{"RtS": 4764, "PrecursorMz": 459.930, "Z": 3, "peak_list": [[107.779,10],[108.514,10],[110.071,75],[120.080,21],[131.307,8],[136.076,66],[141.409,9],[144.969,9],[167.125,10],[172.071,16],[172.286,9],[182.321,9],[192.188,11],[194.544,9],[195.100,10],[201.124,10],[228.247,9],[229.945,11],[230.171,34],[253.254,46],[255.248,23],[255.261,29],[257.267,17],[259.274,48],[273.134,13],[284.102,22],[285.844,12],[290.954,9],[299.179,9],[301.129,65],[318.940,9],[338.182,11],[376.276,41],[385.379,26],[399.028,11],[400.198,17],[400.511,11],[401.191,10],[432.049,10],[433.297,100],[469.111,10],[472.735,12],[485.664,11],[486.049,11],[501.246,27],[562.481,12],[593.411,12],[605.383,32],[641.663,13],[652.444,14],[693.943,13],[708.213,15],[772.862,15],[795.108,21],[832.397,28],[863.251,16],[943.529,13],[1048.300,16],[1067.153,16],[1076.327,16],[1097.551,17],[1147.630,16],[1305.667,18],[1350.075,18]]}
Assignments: 376.276 (y1 +K(tmt)), 433.297 (y2 +G), 301.129 (b2 +YH), 400.198 (b3 +V), 501.246 (b4 +T), 832.397 (b7 +PYA), 273.134 (a2), 338.182 (int HVT), 110.071 (imm(H)), 136.076 (imm(Y)), 230.171 (cleaved tag)
Leading candidate: YHVTPYALGK(tmt) (confidence 99%)
Chemical formula: C63[13C]4H101N14[15N]O16
Theoretical neutral mass: 1376.7655 Da
Bonds covered: 6 of 9
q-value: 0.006
Taxon: Mytilus galloprovincialis
Order not shown by the fragments: Y1-H2, P5-A7

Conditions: Origin (species): Mytilus galloprovincialis. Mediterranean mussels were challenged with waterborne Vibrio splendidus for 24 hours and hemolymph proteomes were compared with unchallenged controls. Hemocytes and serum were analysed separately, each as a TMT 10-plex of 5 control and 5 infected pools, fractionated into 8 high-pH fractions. The peptides come from proteins digested with trypsin. Spectra from LTQ Orbitrap Elite.